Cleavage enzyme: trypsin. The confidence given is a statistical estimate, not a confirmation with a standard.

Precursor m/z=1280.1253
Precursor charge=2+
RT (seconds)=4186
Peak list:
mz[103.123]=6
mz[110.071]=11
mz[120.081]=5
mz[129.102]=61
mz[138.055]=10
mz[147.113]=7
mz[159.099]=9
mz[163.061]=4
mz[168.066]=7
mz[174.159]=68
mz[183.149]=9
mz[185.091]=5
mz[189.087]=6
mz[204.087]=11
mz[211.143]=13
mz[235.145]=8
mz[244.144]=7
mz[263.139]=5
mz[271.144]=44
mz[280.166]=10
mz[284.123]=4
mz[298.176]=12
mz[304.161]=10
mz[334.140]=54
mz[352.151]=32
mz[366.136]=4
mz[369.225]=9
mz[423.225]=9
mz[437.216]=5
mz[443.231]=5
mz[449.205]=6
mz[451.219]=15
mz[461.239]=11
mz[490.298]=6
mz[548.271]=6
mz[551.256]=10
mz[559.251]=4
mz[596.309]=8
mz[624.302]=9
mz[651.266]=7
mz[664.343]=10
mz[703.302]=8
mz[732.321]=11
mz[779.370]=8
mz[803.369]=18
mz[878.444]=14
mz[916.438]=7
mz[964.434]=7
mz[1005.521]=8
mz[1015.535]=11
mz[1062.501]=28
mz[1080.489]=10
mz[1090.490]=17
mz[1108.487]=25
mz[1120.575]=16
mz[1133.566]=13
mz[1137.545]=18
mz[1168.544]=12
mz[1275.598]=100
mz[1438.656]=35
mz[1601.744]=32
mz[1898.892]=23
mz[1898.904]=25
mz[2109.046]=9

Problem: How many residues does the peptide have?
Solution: 22 residues.

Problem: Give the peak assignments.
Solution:
1275.598 y11
334.140 b3-H2O
1438.656 y12
352.151 b3
1601.744 y13
1898.892 y16
803.369 y7
451.219 b4
298.176 internal-LPS
732.321 y6
461.239 internal-TYVP
280.166 internal-LPS-H2O
304.161 y2
624.302 internal-PSIYY
2109.046 y18
423.225 a4
916.438 y8
548.271 b5
189.087 b2
120.081 imm. F

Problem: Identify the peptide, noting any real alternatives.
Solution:
* STYVPLPSIYYPDFIAANQDER (prob. 99%)

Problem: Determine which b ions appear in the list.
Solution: b2, b3, b4 and b5.

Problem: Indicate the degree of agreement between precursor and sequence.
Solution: We calculate m/z 1280.1237, so the error is +1.2 ppm.

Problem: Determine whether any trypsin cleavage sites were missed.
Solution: Zero missed sites.

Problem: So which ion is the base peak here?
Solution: The peak at m/z 1275.598 is assigned to y11, which represents the last 11 residues (PDFIAANQDER), charge 1+.